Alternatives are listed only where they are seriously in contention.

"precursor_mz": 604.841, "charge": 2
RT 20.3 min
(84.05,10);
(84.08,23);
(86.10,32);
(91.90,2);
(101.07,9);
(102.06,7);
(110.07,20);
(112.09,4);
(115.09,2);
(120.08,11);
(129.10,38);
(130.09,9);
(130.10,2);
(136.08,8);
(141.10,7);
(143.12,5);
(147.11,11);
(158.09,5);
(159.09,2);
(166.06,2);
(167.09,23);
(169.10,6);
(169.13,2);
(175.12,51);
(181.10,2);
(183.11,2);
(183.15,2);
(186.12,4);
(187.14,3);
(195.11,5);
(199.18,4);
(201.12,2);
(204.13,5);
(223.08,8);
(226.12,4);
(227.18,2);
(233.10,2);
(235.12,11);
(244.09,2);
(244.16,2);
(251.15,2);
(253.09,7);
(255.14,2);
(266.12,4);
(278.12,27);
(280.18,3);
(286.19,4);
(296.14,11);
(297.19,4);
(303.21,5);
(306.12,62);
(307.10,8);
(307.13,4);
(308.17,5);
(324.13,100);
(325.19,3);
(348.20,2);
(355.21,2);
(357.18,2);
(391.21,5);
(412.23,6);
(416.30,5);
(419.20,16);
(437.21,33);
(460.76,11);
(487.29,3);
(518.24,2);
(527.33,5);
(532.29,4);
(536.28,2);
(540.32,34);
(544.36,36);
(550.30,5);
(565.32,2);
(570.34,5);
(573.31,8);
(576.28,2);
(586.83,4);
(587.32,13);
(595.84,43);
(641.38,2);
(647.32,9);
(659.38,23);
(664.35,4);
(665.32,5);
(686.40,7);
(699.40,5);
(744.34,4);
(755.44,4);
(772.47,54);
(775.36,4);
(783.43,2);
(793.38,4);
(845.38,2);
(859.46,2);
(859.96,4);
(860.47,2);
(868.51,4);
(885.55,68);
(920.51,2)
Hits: {"EH[+57.0215]LLDQLKR": "likely"}
Interpreted peaks: 175.12 y1, 303.21 y2, 416.30 y3, 544.36 y4, 659.38 y5, 772.47 y6, 885.55 y7, 540.32 y8^2, 324.13 b2, 437.21 b3, 550.30 b4, 665.32 b5, 158.09 y1-17, 286.19 y2-17, 527.33 y4-17, 641.38 y5-18, 755.44 y6-17, 306.12 b2-18, 419.20 b3-18, 532.29 b4-18, 647.32 b5-18, 102.06 a1, 296.14 a2, 595.84 prec-18^2, 199.18 int LL-28, 227.18 int LL, 244.09 int DQ, 280.18 int H[+57.0215]L-28, 308.17 int H[+57.0215]L, 357.18 int LDQ, 536.28 int H[+57.0215]LLD, 84.05 immonium E-18, 84.08 immonium K-17, 86.10 immonium L/I, 101.07 immonium Q, 110.07 immonium H, 112.09 immonium R-17

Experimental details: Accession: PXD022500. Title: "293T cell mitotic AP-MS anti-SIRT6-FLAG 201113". Source organism: Homo sapiens. Experimental condition: strain: HEK293T; material: cells; treatment: paclitaxel (mitotic arrest); time: mitosis; medium: DMEM with 10% fetal bovine serum; extract: anti-FLAG immunoprecipitation, in-gel digest. Digestion protease: trypsin. Peptides were fragmented with HCD and the spectra were recorded on Q Exactive HF.